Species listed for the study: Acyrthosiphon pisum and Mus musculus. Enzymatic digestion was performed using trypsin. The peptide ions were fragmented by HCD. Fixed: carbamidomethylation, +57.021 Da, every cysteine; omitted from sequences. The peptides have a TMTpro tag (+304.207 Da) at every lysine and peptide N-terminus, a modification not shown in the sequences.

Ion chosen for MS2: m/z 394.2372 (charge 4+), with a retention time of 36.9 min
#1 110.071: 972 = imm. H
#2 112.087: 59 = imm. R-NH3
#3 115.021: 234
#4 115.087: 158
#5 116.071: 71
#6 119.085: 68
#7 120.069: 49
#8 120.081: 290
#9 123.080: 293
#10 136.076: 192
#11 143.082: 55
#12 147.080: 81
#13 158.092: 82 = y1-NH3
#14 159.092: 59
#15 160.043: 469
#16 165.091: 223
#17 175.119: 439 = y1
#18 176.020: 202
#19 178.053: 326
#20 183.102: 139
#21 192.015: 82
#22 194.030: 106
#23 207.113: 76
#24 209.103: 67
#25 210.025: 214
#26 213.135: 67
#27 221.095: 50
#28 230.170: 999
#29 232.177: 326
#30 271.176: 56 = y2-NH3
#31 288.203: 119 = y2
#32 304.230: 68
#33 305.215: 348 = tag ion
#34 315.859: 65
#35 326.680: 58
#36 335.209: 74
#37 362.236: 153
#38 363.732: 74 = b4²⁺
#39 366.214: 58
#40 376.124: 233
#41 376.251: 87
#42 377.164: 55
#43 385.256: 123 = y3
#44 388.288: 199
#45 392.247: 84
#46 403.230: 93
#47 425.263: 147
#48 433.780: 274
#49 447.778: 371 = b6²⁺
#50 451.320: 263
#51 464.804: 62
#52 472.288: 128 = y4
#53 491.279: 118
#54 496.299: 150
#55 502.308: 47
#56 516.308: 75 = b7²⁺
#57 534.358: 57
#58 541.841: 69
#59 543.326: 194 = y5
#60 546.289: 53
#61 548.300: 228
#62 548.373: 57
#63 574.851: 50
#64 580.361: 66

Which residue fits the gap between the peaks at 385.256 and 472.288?
The spacing of 87.032 matches serine (S), whose residue mass is 87.032.

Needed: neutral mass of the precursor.
First m/z − 1.00728, then × 4: 1572.920 Da.

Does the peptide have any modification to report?
The answer is no.

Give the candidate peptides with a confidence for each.
RPPAPAHASPIR, probability 99%

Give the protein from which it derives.
Nestin (Nes, Q6P5H2, Mus musculus), residues 161 to 172.

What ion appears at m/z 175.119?
The peak at m/z 175.119 comes from y1, that is, the last residue (R), charge 1+.